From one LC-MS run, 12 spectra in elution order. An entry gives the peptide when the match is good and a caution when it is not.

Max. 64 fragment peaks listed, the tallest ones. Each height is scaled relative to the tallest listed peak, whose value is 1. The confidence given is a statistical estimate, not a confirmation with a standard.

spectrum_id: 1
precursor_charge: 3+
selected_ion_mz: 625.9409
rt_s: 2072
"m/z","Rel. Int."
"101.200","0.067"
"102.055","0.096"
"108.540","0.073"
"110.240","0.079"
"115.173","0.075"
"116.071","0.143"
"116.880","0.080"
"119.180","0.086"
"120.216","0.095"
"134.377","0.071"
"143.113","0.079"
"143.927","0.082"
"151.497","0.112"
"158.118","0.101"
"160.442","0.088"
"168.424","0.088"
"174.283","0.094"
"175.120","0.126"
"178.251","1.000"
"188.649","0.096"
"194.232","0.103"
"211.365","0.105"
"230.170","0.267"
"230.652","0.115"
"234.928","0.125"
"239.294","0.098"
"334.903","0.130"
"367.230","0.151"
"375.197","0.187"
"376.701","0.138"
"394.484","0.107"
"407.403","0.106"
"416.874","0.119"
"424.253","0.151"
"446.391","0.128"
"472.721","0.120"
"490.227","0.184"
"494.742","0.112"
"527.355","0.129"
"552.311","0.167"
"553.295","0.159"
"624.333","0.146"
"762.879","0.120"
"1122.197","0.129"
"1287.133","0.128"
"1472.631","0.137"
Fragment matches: y1 = 175.120, y3 = 375.197, y4 = 490.227, b1 = 367.230, b2 = 424.253, b3 = 552.311, b5++ = 376.701, imm. E = 102.055, intact tag = 230.170
Top candidate: [TMT6plex]-HGQAEENM[Oxidation]EN[Deamidated]DAER, fair, 70% or [TMT6plex]-HGQAEEN[Deamidated]M[Oxidation]ENDAER, speculative, 10% or [TMT6plex]-HGQ[Deamidated]AEENM[Oxidation]ENDAER, speculative, 10%

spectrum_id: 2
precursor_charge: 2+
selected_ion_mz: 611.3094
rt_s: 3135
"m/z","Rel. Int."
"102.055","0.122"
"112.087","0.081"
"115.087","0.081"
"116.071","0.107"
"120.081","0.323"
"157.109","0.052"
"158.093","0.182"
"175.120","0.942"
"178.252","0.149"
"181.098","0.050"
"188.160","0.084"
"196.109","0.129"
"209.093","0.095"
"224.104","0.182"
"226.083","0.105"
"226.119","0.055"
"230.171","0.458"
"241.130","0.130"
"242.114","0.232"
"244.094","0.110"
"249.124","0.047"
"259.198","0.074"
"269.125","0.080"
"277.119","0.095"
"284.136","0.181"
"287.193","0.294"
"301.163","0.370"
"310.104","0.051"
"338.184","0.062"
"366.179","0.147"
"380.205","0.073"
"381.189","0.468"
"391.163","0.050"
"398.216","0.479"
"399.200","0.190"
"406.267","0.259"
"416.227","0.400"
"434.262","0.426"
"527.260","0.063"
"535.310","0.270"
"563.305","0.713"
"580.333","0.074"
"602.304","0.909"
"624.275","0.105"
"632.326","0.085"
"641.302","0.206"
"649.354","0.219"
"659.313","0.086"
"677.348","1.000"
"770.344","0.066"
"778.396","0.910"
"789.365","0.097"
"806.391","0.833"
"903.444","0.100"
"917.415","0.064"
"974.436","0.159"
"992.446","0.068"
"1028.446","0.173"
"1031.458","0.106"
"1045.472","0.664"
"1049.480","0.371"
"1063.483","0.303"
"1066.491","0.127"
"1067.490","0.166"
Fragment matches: y1 = 175.120, y3 = 416.227, y5 = 659.313, b1 = 287.193, b2 = 434.262, b3 = 563.305, b4 = 677.348, b5 = 806.391, y1-H2O = 157.109, y1-NH3 = 158.093, y3-H2O = 398.216, y3-NH3 = 399.200, y4-H2O = 527.260, y5-H2O = 641.302, y6-H2O = 770.344, y7-H2O = 917.415, b5-NH3 = 789.365, a1 = 259.198, a2 = 406.267, a3 = 535.310, a4 = 649.354, a5 = 778.396, p-H2O++ = 602.304, int. EN-H2O = 226.083, int. P[Oxidation]Q = 242.114, int. EN = 244.094, int. FE-CO = 249.124, int. FE = 277.119, int. FEN = 391.163, imm. E = 102.055, imm. R-NH3 = 112.087, imm. F = 120.081, intact tag = 230.171
Top candidate: [TMT6plex]-GFENEP[Oxidation]QR, fair, 70%

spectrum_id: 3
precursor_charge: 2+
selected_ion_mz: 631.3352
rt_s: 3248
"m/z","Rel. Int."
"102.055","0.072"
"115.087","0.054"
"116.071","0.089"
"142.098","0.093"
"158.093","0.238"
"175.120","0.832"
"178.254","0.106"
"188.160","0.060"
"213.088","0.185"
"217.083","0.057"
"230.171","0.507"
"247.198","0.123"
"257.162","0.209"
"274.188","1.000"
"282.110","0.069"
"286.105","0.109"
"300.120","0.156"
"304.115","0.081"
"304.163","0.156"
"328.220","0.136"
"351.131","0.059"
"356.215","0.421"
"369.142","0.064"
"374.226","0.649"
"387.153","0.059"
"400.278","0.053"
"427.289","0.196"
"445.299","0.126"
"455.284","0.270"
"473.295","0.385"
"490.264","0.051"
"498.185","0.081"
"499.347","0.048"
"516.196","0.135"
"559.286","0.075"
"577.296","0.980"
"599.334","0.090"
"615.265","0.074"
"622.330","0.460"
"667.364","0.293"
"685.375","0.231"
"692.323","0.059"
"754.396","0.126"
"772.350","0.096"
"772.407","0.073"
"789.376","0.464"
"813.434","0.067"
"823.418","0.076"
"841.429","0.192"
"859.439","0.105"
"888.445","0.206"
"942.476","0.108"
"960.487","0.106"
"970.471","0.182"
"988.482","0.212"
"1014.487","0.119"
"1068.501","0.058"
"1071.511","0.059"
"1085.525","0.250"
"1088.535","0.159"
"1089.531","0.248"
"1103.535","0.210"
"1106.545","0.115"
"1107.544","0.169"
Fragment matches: -
Top candidate: no reliable match

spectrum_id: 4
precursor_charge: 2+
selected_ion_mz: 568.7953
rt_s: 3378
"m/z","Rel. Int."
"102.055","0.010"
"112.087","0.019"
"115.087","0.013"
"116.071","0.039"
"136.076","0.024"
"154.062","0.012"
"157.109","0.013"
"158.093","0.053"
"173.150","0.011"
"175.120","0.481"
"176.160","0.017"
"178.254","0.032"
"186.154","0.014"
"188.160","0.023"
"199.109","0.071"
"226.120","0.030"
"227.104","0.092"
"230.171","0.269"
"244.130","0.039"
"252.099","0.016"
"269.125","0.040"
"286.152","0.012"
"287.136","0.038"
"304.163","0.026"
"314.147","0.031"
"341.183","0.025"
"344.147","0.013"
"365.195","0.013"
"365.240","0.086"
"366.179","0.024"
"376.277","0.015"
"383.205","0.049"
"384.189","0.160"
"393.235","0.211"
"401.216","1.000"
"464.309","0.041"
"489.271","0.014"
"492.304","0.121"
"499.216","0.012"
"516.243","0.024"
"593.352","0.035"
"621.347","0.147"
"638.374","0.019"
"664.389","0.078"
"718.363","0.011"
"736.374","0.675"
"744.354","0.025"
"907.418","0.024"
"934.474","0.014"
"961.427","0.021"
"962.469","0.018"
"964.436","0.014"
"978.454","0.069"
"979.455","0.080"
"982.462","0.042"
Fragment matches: y1 = 175.120, y2 = 304.163, y3 = 401.216, y4 = 516.243, y6 = 744.354, b1 = 393.235, b2 = 492.304, b3 = 621.347, b4 = 736.374, b6 = 962.469, y1-H2O = 157.109, y1-NH3 = 158.093, y2-H2O = 286.152, y2-NH3 = 287.136, y3-H2O = 383.205, y3-NH3 = 384.189, y4-NH3 = 499.216, b4-H2O = 718.363, a1 = 365.240, a2 = 464.309, a3 = 593.352, a6 = 934.474, int. PE-CO = 199.109, int. PE = 227.104, int. VED = 344.147, imm. E = 102.055, imm. R-NH3 = 112.087, imm. Y = 136.076, intact tag = 230.171
Top candidate: [TMT6plex]-YVEDPER, firm, 99%
Formula: C47[13C]4H78N11[15N]O17 | Matched intensity: 83% | Stretches of unproven order: none

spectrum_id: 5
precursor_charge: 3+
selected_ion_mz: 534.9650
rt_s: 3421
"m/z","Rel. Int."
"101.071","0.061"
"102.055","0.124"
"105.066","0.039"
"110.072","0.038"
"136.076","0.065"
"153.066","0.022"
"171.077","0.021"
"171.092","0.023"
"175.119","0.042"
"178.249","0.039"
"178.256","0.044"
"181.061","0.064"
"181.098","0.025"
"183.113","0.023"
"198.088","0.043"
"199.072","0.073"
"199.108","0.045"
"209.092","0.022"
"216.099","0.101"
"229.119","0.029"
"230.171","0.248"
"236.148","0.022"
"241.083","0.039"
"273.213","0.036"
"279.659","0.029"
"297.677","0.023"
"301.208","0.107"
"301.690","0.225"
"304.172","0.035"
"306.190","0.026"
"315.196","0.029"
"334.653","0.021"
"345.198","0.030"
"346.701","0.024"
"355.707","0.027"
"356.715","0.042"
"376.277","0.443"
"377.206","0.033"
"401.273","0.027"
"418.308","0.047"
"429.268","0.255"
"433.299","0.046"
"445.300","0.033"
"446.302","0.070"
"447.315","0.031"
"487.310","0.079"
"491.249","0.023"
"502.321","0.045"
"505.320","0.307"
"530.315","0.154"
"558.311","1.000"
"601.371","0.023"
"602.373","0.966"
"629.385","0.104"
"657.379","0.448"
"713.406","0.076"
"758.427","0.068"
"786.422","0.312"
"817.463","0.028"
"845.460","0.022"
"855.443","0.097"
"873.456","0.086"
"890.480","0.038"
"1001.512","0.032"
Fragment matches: y1 = 376.277, y2 = 505.320, y3 = 602.373, y3++ = 301.690, y5 = 817.463, b1 = 301.208, b2 = 429.268, b3 = 558.311, b4 = 657.379, b5 = 786.422, b6 = 873.456, b7 = 1001.512, y2-H2O = 487.310, y4-NH3 = 713.406, y4-H2O++ = 356.715, b6-H2O = 855.443, a1 = 273.213, a2 = 401.273, a3 = 530.315, a4 = 629.385, a5 = 758.427, a6 = 845.460, int. SQ-H2O = 198.088, int. SQ = 216.099, int. EV = 229.119, imm. Q = 101.071, imm. E = 102.055, intact tag = 230.171
Top candidate: [TMT6plex]-AQEVESQPEK[TMT6plex], firm, 99%
Formula: C63[13C]8H117N15[15N]2O24 | Matched intensity: 81% | Stretches of unproven order: none

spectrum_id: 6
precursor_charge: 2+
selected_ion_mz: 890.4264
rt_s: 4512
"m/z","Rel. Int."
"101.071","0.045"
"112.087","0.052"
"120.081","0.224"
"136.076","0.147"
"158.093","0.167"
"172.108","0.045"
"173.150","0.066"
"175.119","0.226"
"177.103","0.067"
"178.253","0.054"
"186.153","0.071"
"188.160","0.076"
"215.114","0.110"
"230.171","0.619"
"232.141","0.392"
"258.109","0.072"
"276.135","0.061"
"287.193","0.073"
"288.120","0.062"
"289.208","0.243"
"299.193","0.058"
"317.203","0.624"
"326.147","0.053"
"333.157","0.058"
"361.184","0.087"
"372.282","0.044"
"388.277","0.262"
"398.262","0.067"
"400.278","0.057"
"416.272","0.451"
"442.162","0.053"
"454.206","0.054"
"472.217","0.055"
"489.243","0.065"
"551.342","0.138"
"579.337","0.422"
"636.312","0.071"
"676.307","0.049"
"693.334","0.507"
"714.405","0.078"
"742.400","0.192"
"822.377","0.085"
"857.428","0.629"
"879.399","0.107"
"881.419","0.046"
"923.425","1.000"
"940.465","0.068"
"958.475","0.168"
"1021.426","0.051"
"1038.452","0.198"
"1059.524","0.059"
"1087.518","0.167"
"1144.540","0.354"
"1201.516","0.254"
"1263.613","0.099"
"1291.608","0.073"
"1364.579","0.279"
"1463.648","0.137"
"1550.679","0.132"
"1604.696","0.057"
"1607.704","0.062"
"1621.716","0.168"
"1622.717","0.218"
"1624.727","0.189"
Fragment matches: y1 = 175.119, y2 = 232.141, y3 = 361.184, y4 = 489.243, y5 = 636.312, y6 = 693.334, y7 = 822.377, y8 = 923.425, y9 = 1038.452, y10 = 1201.516, y11 = 1364.579, y12 = 1463.648, b1 = 317.203, b2 = 416.272, b3 = 579.337, b4 = 742.400, b5 = 857.428, b6 = 958.475, b7 = 1087.518, b8 = 1144.540, b9 = 1291.608, y1-NH3 = 158.093, y2-NH3 = 215.114, y4-NH3 = 472.217, y6-NH3 = 676.307, y9-NH3 = 1021.426, b2-H2O = 398.262, b6-H2O = 940.465, a1 = 289.208, a2 = 388.277, a3 = 551.342, a4 = 714.405, a7 = 1059.524, a9 = 1263.613, p-H2O++ = 881.419, int. QE = 258.109, int. FQ = 276.135, int. TEG = 288.120, int. GFQ = 333.157, int. YYD = 442.162, imm. Q = 101.071, imm. R-NH3 = 112.087, imm. F = 120.081, imm. Y = 136.076, intact tag = 230.171
Top candidate: [TMT6plex]-SVYYDTEGFQEGR, firm, 99%
Formula: C76[13C]4H115N18[15N]O27 | Matched intensity: 85% | Stretches of unproven order: none

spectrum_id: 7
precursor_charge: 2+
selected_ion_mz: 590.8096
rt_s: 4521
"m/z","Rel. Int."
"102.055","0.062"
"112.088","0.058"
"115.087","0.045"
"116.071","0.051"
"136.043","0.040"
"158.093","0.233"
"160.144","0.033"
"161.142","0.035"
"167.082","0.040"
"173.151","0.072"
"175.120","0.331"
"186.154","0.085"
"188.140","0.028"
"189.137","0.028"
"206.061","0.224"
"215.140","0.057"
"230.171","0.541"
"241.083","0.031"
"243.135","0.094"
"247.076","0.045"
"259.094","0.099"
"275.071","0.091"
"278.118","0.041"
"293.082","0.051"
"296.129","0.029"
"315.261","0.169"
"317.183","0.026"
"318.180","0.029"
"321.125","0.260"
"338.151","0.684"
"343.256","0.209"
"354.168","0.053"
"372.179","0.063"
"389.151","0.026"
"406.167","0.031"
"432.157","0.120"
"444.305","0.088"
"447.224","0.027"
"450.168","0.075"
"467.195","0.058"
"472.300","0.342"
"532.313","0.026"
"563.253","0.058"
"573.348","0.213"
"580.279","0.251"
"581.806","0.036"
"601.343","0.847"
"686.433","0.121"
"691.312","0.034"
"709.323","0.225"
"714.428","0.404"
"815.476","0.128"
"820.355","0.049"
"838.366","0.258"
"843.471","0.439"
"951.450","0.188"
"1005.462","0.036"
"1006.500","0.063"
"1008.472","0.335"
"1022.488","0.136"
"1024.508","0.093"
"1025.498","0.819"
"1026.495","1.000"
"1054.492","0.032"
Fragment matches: y1 = 175.120, y2 = 338.151, y3 = 467.195, y4 = 580.279, y5 = 709.323, y6 = 838.366, b1 = 343.256, b2 = 472.300, b3 = 601.343, b4 = 714.428, b5 = 843.471, b6 = 1006.500, y1-NH3 = 158.093, y2-NH3 = 321.125, y3-NH3 = 450.168, y4-NH3 = 563.253, y5-H2O = 691.312, y6-H2O = 820.355, a1 = 315.261, a2 = 444.305, a3 = 573.348, a4 = 686.433, a5 = 815.476, p-H2O++ = 581.806, int. EL-CO = 215.140, int. EE-H2O = 241.083, int. EL = 243.135, int. EE = 259.094, int. EM[Dioxidation]-H2O = 275.071, int. EM[Dioxidation] = 293.082, int. EEL-H2O = 354.168, int. EEL = 372.179, int. LEM[Dioxidation] = 406.167, imm. E = 102.055, imm. R-NH3 = 112.088, intact tag = 230.171
Top candidate: [TMT6plex]-LEELEM[Dioxidation]R, good, 90%
Formula: C46[13C]4H86N11[15N]O18S | Matched intensity: 65% | Stretches of unproven order: none

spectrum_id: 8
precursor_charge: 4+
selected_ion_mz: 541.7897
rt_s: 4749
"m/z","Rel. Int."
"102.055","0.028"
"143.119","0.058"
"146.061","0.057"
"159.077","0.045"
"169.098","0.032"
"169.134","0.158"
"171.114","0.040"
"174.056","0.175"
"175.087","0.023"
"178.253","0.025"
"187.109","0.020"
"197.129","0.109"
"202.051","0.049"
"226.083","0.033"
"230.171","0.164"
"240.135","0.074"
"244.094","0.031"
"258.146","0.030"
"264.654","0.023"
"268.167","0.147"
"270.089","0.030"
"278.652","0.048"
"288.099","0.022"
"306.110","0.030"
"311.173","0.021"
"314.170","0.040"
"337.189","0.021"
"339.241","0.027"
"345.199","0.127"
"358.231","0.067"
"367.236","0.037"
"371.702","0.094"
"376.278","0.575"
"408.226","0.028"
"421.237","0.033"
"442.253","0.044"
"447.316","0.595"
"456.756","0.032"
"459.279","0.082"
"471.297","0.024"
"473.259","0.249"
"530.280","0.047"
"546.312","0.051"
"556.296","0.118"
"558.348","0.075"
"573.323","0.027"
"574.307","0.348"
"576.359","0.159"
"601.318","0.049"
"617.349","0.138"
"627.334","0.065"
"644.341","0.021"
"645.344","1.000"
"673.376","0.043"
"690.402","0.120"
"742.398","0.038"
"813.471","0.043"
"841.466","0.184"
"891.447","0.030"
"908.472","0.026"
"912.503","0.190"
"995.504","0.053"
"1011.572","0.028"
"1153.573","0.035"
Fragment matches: y1 = 376.278, y2 = 447.316, y3 = 576.359, y4 = 690.402, y5 = 908.472, y6 = 995.504, y8 = 1153.573, b1 = 358.231, b2 = 473.259, b3 = 574.307, b4 = 645.344, b5 = 742.398, b6 = 841.466, b7 = 912.503, b8 = 1011.572, y3-H2O = 558.348, y4-NH3 = 673.376, y4-NH3++ = 337.189, y5-NH3 = 891.447, b3-H2O = 556.296, b4-H2O = 627.334, a3 = 546.312, a4 = 617.349, a6 = 813.471, int. VA-CO = 143.119, int. SA = 159.077, int. AP = 169.098, int. PV-CO = 169.134, int. VA = 171.114, int. VS = 187.109, int. PV = 197.129, int. NE-H2O = 226.083, int. AVS-H2O = 240.135, int. NE = 244.094, int. AVS = 258.146, int. APV = 268.167, int. SW[Dioxidation]-H2O = 288.099, int. SW[Dioxidation] = 306.110, int. PVAV = 367.236, imm. E = 102.055, intact tag = 230.171
Top candidate: [TMT6plex]-QDTAPVAVSASW[Dioxidation]NEAK[TMT6plex], good, 90%
Formula: C88[13C]8H152N22[15N]2O32 | Matched intensity: 82% | Stretches of unproven order: S9-A10

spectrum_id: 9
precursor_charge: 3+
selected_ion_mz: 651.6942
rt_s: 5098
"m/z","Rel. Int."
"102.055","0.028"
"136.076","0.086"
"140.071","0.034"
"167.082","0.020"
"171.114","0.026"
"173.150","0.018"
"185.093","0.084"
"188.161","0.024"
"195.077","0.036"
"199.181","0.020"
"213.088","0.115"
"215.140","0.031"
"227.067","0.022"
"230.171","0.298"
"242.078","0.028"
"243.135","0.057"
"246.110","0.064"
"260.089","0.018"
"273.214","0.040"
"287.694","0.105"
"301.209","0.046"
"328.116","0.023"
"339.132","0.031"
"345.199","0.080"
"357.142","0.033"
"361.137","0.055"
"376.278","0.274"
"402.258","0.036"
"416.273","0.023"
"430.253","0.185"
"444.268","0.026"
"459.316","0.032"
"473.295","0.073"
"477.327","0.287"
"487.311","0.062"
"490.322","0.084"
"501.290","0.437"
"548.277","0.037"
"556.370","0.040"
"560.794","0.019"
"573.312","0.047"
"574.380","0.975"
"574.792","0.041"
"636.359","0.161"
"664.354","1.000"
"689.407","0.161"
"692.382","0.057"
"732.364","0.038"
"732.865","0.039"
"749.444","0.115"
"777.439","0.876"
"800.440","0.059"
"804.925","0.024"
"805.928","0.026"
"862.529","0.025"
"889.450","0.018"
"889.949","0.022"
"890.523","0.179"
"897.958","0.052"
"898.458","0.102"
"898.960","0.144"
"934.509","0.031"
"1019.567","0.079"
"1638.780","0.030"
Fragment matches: -
Top candidate: no peptide assigned

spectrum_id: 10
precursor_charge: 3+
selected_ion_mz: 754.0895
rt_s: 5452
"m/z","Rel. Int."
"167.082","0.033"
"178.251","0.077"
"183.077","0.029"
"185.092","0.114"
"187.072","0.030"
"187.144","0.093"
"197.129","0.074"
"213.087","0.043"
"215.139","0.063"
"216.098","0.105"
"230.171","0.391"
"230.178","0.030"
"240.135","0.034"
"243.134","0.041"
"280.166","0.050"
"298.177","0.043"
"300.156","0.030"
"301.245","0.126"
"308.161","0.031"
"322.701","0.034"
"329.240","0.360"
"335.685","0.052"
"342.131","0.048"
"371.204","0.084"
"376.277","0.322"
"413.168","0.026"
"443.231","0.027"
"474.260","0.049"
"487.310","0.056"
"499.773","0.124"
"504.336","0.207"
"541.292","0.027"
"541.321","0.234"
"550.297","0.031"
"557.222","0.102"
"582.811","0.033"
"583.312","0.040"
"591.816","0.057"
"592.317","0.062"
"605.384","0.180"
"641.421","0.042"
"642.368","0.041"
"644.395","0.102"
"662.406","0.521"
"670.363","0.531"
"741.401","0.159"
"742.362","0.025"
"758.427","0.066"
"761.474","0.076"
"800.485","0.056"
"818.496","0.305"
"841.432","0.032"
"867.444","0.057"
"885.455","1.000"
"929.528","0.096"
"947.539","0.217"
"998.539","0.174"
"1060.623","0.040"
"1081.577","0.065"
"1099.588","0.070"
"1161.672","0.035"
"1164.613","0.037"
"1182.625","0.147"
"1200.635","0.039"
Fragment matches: -
Top candidate: none found

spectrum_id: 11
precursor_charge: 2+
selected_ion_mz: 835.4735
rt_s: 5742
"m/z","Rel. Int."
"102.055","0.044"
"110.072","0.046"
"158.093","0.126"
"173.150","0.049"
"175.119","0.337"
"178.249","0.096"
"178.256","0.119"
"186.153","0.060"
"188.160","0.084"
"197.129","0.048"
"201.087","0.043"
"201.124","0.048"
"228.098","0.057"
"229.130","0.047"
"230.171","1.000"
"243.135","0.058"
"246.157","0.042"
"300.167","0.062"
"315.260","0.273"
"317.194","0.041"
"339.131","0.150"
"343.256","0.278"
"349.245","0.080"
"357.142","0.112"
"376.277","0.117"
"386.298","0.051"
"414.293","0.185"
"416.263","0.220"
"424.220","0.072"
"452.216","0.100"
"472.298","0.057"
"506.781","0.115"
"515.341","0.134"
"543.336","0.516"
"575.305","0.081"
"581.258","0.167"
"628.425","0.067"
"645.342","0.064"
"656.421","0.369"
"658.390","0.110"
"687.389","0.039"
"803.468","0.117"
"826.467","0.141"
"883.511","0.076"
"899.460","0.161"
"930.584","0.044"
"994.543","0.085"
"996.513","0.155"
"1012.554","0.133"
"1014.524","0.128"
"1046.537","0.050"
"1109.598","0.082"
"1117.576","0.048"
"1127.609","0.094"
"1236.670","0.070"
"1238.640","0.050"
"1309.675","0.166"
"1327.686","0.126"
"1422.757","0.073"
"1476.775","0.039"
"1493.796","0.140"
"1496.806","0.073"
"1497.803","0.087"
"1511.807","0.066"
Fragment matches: y1 = 175.119, y2 = 246.157, y3 = 317.194, y4 = 416.263, y6 = 658.390, y9 = 1014.524, y10 = 1127.609, y12 = 1327.686, b1 = 343.256, b2 = 414.293, b3 = 543.336, b4 = 656.421, b6 = 883.511, b7 = 1012.554, y1-NH3 = 158.093, y2-NH3 = 229.130, y3-NH3 = 300.167, y9-H2O = 996.513, y10-H2O = 1109.598, y11-H2O = 1238.640, y12-H2O = 1309.675, b7-H2O = 994.543, b9-H2O = 1236.670, a1 = 315.260, a2 = 386.298, a3 = 515.341, a4 = 628.425, p-H2O++ = 826.467, int. AE = 201.087, int. P[Oxidation]N = 228.098, int. EL = 243.135, int. P[Oxidation]NE-H2O = 339.131, int. P[Oxidation]NE = 357.142, imm. E = 102.055, intact tag = 230.171
Top candidate: [TMT6plex]-IAELP[Oxidation]NEIEVAAR, fair, 75%

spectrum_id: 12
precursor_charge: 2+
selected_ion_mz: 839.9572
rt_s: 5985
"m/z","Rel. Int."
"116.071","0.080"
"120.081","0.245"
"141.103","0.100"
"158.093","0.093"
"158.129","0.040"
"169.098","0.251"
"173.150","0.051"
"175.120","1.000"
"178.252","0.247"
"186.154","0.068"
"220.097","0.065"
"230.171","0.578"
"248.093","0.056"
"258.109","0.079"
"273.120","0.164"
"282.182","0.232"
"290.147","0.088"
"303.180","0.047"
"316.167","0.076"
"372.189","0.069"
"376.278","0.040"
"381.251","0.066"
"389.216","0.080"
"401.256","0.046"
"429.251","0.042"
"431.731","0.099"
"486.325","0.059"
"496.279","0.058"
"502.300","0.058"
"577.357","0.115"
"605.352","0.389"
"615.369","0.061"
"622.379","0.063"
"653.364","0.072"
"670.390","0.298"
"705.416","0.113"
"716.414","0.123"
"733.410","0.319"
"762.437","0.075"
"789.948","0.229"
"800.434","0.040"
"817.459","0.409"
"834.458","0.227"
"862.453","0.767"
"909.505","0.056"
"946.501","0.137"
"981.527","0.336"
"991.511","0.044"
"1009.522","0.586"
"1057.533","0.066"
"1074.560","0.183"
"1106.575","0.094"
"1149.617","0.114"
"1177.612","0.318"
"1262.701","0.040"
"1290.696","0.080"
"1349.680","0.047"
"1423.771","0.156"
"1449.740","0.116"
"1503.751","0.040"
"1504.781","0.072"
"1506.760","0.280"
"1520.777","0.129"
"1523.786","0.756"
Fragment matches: y1 = 175.120, y2 = 290.147, y3 = 389.216, y4 = 502.300, y6 = 670.390, y7 = 817.459, y8 = 946.501, y9 = 1074.560, b2 = 605.352, b3 = 733.410, b4 = 862.453, b5 = 1009.522, b6 = 1106.575, b7 = 1177.612, b8 = 1290.696, b10 = 1504.781, y1-NH3 = 158.093, y2-NH3 = 273.120, y3-NH3 = 372.189, y6-NH3 = 653.364, y7-NH3 = 800.434, y9-NH3 = 1057.533, b5-H2O = 991.511, a2 = 577.357, a3 = 705.416, a4 = 834.458, a5 = 981.527, a7 = 1149.617, a8 = 1262.701, int. PA-CO = 141.103, int. PA = 169.098, int. QE = 258.109, int. PAI = 282.182, int. FPA = 316.167, int. PAIV = 381.251, int. FPAI = 429.251, int. PAIVD = 496.279, imm. F = 120.081, intact tag = 230.171
Top candidate: [TMT6plex]-FK[Succinyl]QEFPAIVDR, good, 90%
Formula: C75[13C]4H120N17[15N]O22 | Matched intensity: 73% | Stretches of unproven order: F1-K2

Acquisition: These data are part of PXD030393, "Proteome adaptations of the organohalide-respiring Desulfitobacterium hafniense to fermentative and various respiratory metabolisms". Organism(s): Desulfitobacterium hafniense DCB-2. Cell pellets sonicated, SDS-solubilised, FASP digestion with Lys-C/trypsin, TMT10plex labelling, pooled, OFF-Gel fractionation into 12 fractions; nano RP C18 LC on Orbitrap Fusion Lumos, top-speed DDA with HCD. Conditions of this sample: strain: DCB-2; material: cells; extract: OFF-Gel peptide fraction; fraction: 01. Digestion protease: trypsin. Peptides were fragmented with HCD and the spectra were recorded on Orbitrap Fusion Lumos.